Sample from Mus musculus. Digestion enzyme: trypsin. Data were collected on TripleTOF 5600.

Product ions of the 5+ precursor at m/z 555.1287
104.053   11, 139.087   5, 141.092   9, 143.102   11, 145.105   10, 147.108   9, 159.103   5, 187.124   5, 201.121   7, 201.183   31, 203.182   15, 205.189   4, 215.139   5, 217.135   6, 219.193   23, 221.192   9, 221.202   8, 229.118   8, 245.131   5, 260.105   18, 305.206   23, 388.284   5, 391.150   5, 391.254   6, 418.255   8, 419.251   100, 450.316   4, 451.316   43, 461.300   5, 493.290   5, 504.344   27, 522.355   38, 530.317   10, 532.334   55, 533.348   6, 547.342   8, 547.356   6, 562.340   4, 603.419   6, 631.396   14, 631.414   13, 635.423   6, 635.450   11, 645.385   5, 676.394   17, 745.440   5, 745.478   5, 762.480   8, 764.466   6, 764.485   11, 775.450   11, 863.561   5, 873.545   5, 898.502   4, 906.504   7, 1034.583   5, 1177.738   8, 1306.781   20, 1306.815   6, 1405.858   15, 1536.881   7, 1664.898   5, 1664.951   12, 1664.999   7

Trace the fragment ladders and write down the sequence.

The precursor is at m/z 555.1287, its charge is 5+, and its neutral mass is 2770.607 Da.

Here is the y series, read from the C-terminus and starting from water plus a proton (19.018):
y1 451.316: +432.298 = K(+304.21)
y2 522.355: +71.039 = A
y3 635.450: +113.095 = L/I
y4 764.485: +129.035 = E
y5 863.561: +99.076 = V
Going from the last y ion to the whole peptide (MH+): 1908.05 = residues not identified by this step

The b ladder begins at 1.007 (a proton) and is read from the N-terminus:
b1 419.251: +418.244 = N with the terminal +304.21
b2 532.334: +113.083 = L/I
b3 631.414: +99.080 = V
b4 745.440: +114.026 = N
b5 1177.738: +432.298 = K(+304.21)
b6 1306.781: +129.043 = E
b7 1405.858: +99.077 = V
b8 1536.881: +131.023 = M
b9 1664.951: +128.070 = Q

Between the cleavages of b 1664.951 and y 863.561, by the precursor mass: 244.11 = possibly F + P, or L/I + M

The steps fix [+304.2054]-NLVNK[+304.2054]EVMQ[244.11]VELAK[+304.2054], where a mass stands for residues that they leave open. Read L as L or I.

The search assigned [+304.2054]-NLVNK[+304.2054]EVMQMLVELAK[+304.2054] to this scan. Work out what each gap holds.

244.11: ML, 244.125 by calculation
Total: 2770.622 Da calculated, 2770.607 Da from the precursor.

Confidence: 0.99
Annotation: 104.053 (Imm-M), 201.121 (int. EV-CO), 217.135 (int. ML-CO), 229.118 (int. EV), 245.131 (int. ML), 260.105 (int. MQ), 391.254 (a1), 419.251 (b1), 451.316 (y1), 504.344 (a2), 522.355 (y2), 532.334 (b2), 603.419 (a3), 631.414 (b3), 635.450 (y3), 645.385 (b6-NH3^2), 676.394 (y12^3), 745.440 (b4), 764.485 (y4), 863.561 (y5), 898.502 (b10^2), 1177.738 (b5), 1306.781 (b6), 1405.858 (b7), 1536.881 (b8), 1664.951 (b9)